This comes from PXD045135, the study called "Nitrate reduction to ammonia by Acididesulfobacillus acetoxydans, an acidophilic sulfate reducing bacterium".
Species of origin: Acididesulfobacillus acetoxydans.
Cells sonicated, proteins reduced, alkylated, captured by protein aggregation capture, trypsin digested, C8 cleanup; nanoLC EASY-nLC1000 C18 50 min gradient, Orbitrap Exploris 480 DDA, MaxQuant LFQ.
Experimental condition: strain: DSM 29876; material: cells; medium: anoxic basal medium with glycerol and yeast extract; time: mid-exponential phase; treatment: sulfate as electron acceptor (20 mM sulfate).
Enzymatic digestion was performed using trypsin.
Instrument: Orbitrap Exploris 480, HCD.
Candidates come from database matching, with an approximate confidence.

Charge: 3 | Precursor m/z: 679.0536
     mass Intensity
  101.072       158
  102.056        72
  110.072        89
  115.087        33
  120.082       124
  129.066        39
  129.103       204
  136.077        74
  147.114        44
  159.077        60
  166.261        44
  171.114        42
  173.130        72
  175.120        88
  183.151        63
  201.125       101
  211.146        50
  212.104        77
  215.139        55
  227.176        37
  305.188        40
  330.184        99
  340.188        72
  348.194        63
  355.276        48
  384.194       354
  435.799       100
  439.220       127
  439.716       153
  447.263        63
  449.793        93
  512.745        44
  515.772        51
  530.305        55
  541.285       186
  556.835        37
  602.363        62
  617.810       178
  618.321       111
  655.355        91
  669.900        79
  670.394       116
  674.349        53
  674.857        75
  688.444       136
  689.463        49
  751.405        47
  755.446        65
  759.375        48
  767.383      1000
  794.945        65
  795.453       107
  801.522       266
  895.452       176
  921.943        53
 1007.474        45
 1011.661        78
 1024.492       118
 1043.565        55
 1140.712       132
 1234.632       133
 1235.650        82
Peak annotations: [(175.120, "y1"), (541.285, "y5"), (767.383, "y7"), (384.194, "y7++"), (895.452, "y8"), (1024.492, "y9"), (512.745, "y9++"), (1234.632, "y11"), (617.810, "y11++"), (674.349, "y12++"), (794.945, "y14++"), (201.125, "b2"), (348.194, "b3"), (447.263, "b4"), (688.444, "b6"), (801.522, "b7"), (449.793, "b8++"), (1011.661, "b9"), (1140.712, "b10"), (439.220, "y8-H2O++"), (439.716, "y8-NH3++"), (1007.474, "y9-NH3"), (330.184, "b3-H2O"), (173.130, "a2"), (183.151, "LP-CO internal"), (211.146, "LP internal"), (227.176, "LL internal"), (340.188, "PIE internal"), (101.072, "imm Q"), (102.056, "imm E"), (110.072, "imm H"), (120.082, "imm F"), (674.857, "y12++ M+1"), (795.453, "y14++ M+1")]
Best candidate: LSFVKLLPIEQPESHAAR (99%)
Modified residues: none | Calculated mass: 2034.1262 Da | Error: +6.3 ppm | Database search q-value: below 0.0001 | From protein: ATP synthase gamma chain (atpG, A0A8S0XUT9) | Taxon: Acididesulfobacillus acetoxydans | Order not shown by the fragments: L1-S2, K5-L6, P12-E13, S14-A17